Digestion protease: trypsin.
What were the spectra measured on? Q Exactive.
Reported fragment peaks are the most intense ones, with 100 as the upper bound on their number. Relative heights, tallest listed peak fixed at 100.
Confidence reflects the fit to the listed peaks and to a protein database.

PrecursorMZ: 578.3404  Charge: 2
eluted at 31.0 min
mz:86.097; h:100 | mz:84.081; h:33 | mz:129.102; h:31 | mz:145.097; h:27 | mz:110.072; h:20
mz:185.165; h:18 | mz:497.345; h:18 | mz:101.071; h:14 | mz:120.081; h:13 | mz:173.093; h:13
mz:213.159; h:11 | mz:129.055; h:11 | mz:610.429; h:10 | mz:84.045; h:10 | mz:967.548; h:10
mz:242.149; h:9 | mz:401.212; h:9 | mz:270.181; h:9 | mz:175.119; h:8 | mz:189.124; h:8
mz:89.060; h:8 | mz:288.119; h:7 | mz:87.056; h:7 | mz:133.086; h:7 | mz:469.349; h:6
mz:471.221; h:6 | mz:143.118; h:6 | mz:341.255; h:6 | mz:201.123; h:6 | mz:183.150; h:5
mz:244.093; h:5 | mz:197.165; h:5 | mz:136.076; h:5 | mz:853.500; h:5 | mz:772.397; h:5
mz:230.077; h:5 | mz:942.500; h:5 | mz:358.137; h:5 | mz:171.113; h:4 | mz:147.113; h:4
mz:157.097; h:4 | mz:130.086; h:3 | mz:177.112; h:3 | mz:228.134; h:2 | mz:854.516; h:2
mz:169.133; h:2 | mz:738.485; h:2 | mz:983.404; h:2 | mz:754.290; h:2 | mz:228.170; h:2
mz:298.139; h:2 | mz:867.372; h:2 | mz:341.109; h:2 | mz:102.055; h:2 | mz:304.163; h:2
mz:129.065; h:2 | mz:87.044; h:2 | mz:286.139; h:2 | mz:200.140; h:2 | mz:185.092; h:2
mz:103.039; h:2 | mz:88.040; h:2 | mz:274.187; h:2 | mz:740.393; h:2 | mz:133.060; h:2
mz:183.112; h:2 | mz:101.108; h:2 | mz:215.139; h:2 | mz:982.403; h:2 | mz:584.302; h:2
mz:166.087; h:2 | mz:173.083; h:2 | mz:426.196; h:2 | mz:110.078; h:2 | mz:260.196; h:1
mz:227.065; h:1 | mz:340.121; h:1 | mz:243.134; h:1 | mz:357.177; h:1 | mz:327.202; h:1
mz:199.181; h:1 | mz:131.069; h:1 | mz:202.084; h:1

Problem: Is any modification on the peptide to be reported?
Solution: Negative.

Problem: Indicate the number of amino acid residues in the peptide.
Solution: A total of 11 residues.

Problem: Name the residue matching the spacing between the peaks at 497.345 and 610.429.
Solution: The residue matching the gap of 113.084 is leucine or isoleucine (L/I), residue mass 113.084.

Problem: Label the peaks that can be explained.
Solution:
189.124,y2
228.170,b2
341.255,b3
497.345,b5
610.429,b6
738.485,b7
967.548,b9
171.113,y2-H2O
286.139,y3-NH3
740.393,y7-H2O
101.108,a1
469.349,a5
270.181,internal VLG
357.177,internal IQD
358.137,internal QDN
471.221,internal IQDN
84.045,imm. Q-NH3
84.081,imm. K-NH3
86.097,imm. L/I
87.056,imm. N
88.040,imm. D
101.071,imm. Q

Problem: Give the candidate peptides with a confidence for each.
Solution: KVLGVIQDNLG
Probability correct: 0.99
Also possible: nothing close

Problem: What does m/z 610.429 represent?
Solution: It is b6 at m/z 610.429: the first 6 residues (KVLGVI), charge 1+.

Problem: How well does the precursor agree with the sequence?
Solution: m/z calculated: 578.3402. Resulting error: +0.3 ppm.

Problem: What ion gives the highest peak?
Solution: m/z 86.097 is due to imm. L/I, that is, the immonium ion of leucine or isoleucine.